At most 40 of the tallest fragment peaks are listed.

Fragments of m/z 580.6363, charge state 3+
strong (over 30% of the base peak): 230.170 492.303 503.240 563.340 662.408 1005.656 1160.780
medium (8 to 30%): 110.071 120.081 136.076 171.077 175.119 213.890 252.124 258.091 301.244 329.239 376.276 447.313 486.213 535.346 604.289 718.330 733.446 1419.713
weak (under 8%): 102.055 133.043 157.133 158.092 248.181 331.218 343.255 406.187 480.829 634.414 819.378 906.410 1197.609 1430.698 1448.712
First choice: (+229.16)-VYAVATSTNTPC(+57.02)AR
Confidence: 99%
Calculated monoisotopic mass: 1738.8875 Da | Mass error: -0.3 ppm | Intensity explained: 63% | Bond coverage: 12 of 13 | Measured neutral mass: 1738.887 Da | Order taken from the database: C12-A13
Annotation: 563.34 b3, 230.17 intact tag, 662.41 b4, 503.24 y4, 492.30 b2, 175.12 y1, 733.45 b5, 329.24 b1, 136.08 Y immonium, 718.33 y6, 486.21 y4-NH3, 604.29 y5, 258.09 internal-PC(+57.02), 535.35 a3, 301.24 a1, 252.12 y4^2, 906.41 y8, 819.38 y7, 634.41 a4, 158.09 y1-NH3, 133.04 C(cam) immonium, 406.19 y3

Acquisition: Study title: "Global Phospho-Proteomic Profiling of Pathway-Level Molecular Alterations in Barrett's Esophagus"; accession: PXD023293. The sample was sourced from Homo sapiens. Experimental condition: material: esophageal biopsy; multiplexed: Barrett's esophagus, paired adjacent normal and non-Barrett's control biopsies. Proteolysis was carried out with trypsin. Acquisition was done on Q Exactive HF-X. The software merged each recognised isotope cluster into one peak at charge 1.